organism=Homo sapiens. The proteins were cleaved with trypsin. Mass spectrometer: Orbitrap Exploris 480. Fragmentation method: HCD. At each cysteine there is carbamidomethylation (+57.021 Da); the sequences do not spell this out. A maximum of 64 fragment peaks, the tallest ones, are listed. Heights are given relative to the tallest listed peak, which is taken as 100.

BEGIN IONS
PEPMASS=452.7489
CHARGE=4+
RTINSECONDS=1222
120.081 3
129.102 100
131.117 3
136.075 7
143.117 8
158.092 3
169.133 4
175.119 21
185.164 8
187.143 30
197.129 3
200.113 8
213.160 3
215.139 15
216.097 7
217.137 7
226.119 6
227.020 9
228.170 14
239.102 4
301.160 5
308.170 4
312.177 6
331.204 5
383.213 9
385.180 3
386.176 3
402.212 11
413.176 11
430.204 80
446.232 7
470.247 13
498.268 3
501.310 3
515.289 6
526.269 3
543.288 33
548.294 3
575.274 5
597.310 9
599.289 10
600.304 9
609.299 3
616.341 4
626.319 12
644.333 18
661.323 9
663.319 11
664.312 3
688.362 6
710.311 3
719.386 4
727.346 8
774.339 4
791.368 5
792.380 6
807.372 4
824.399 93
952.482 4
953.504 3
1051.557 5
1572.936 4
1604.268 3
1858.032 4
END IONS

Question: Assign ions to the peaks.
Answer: 158.092 [y1-NH3], 175.119 [y1], 185.164 [int IV-CO], 187.143 [int IT-CO], 197.129 [int IT-H2O], 200.113 [b1], 213.160 [int IV], 215.139 [int IT], 226.119 [int PQ], 228.170 [int VK], 301.160 [b2], 312.177 [y2], 383.213 [y3], 402.212 [a3], 413.176 [b3-NH3], 430.204 [b3], 470.247 [y4], 515.289 [a4], 543.288 [b4], 599.289 [y5], 616.341 [a5], 626.319 [b5-H2O], 644.333 [b5], 727.346 [y6], 807.372 [y7-NH3], 824.399 [y7], 1051.557 [y9]

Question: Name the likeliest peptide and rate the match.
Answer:
* (carb)-RTEITIVKPQESAHR, 0.90

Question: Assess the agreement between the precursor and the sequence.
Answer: Calculated m/z: 452.7498; error: -2.0 ppm.